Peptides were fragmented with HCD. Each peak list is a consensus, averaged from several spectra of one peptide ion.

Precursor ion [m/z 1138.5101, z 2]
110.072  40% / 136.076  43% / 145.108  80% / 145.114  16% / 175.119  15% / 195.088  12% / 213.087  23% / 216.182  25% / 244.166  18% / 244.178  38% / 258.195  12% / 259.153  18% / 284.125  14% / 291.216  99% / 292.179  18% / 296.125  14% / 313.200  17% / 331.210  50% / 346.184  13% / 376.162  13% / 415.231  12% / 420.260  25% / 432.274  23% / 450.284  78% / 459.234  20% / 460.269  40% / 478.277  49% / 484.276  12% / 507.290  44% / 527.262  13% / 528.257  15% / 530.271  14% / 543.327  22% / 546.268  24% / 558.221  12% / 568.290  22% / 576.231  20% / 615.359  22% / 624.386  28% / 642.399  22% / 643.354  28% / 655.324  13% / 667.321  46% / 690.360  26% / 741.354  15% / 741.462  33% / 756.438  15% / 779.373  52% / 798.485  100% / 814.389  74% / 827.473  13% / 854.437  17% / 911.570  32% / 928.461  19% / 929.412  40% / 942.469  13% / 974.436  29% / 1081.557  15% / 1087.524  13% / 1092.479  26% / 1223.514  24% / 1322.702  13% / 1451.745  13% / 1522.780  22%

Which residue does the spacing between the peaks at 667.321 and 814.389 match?
Peak-to-peak difference 147.068; matches phenylalanine (F), residue mass 147.068.

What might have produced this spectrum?
#1 [iTRAQ4plex]-VSFPDTFDMYDFC[Carbamidomethyl]SEK[iTRAQ4plex] | almost certain

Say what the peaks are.
- 136.076: imm(Y)
- 145.108: intact tag
- 213.087: PD internal
- 216.182: a1
- 244.178: b1
- 291.216: y1
- 313.200: b2-H2O
- 331.210: b2
- 420.260: y2
- 450.284: a3
- 460.269: b3-H2O
- 478.277: b3
- 507.290: y3
- 576.231: PDTFD internal
- 667.321: y4
- 690.360: b5
- 814.389: y5
- 929.412: y6
- 1092.479: y7
- 1223.514: y8

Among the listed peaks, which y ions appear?
y1, y2, y3, y4, y5, y6, y7 and y8.

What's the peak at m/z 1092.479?
The annotation at m/z 1092.479 is y7, which stands for the last 7 residues (YDFCSEK), charge 1+.

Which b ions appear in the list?
b1, b2, b3 and b5.